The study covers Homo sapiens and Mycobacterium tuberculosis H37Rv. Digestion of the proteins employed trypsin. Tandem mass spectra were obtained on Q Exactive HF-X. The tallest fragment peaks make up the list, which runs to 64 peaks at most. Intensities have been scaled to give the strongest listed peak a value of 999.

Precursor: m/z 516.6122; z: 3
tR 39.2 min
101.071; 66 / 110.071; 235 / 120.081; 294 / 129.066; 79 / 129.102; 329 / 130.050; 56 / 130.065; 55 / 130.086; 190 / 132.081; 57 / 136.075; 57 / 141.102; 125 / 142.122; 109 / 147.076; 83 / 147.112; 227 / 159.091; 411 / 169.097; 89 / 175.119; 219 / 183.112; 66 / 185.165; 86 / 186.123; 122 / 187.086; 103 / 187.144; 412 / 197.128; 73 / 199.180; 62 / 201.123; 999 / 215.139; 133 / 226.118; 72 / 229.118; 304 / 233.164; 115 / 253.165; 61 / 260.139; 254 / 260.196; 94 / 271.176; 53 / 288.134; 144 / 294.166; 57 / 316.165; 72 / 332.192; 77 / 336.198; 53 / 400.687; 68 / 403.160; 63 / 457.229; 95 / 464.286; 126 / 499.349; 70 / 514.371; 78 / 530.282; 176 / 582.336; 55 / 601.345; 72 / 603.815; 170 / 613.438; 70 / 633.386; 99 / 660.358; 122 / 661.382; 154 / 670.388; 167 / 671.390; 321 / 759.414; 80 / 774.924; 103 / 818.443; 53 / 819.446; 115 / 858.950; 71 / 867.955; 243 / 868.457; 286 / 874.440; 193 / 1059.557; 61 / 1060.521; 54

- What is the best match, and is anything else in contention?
  DLLFK[+57.0215]DSAHGFLK
Match confidence: 90%

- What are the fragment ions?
  * 110.071 = imm(H)
* 120.081 = imm(F)
* 129.102 = y1-H2O+
* 130.086 = y1-NH3+
* 147.112 = y1+
* 201.123 = a2+
* 229.118 = b2+
* 260.196 = y2+
* 464.286 = y4+
* 530.282 = y9++
* 601.345 = y5+
* 603.815 = y10++
* 660.358 = y11++
* 759.414 = y7+
* 874.440 = y8+
* 1059.557 = y9+

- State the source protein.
  Serotransferrin (TF, P02787, Homo sapiens), residues 311 to 323.

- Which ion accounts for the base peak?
  m/z 201.123 represents a2+, namely the first 2 residues (DL), charge 1+, minus CO.